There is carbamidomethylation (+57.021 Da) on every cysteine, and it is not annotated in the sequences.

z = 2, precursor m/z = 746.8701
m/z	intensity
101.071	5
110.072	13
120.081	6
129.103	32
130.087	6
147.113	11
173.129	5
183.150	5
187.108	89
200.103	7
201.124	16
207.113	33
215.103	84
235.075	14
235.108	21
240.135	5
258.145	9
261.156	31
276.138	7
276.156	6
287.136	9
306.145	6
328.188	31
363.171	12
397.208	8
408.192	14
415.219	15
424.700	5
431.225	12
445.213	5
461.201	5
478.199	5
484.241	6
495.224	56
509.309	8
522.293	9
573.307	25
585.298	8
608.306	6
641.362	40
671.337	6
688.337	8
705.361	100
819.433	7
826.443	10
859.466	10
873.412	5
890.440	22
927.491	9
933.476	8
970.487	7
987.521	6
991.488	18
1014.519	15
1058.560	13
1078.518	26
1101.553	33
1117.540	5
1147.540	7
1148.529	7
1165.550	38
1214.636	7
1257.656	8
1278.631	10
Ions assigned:
705.361,y6
187.108,a2
215.103,b2
495.224,y4
641.362,y6-CH4SO
1165.550,y11
1101.553,y11-CH4SO
328.188,b3
261.156,y2
1078.518,y10
573.307,int(PISM(ox)K)
890.440,y8
991.488,y9
201.124,int(LS)
1014.519,y10-CH4SO
415.219,b4
235.075,int(SM(ox))
408.192,y3
363.171,int(SM(ox)K)
431.225,y4-CH4SO
826.443,y8-CH4SO
1278.631,y12
927.491,y9-CH4SO
287.136,int(TGQ)
397.208,b4-H2O
688.337,y6-NH3
1214.636,y12-CH4SO
276.138,int(M(ox)K)
1147.540,y11-H2O
1148.529,y11-NH3
608.306,y5
484.241,b5-H2O
101.071,Imm-Q
478.199,y4-NH3
173.129,int(LS-CO)
445.213,int(PISM(ox))
873.412,y8-NH3
Best candidate: DVLSSTGQPISM(ox)KN (99%)
Mods: oxidation on M12
Calculated monoisotopic mass: 1491.7239 Da
Error: +1.2 ppm
Matched intensity: 75%
Residues the ladder does not order: D1-V2, G7-Q8, K13-N14

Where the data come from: Taxonomy: Borreliella burgdorferi.